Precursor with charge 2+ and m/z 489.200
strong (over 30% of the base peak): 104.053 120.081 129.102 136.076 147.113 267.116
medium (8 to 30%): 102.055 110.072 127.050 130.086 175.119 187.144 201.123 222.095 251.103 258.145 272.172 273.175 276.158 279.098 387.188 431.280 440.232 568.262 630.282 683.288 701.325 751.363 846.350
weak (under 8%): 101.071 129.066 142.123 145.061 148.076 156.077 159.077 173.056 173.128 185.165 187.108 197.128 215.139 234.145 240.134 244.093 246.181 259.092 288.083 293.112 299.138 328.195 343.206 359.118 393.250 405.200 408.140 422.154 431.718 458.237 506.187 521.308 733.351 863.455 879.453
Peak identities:
mz,ion
147.113,y1
276.158,y2
405.200,y3
568.262,y4
683.288,y5
846.350,y6
129.102,y1-H2O
130.086,y1-NH3
258.145,y2-H2O
387.188,y3-H2O
267.116,a2
408.140,int DYE
422.154,int YEE
102.055,immonium E
104.053,immonium M
136.076,immonium Y
Possible identities: {"MYDYEEK": "99%"}
Modified residues: none
Chemical formula: C43H60N8O16S
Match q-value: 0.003
Source protein: Ubiquitin carboxyl-terminal hydrolase RPN11 (RPN11, P43588)
Position in protein: 227-233
Measured neutral mass: 976.385 Da

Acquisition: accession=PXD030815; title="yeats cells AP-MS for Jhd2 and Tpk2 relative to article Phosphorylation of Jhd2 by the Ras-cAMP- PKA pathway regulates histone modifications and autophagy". The sample derives from Saccharomyces cerevisiae. Sample details: material: affinity-purified protein complexes from cell lysate; medium: YPD rich medium; time: grown to OD600 1.0; extract: anti-FLAG or IgG bead affinity purification, on-bead trypsin digest. Protease: trypsin. Instrument: Q Exactive HF (fragmentation by HCD).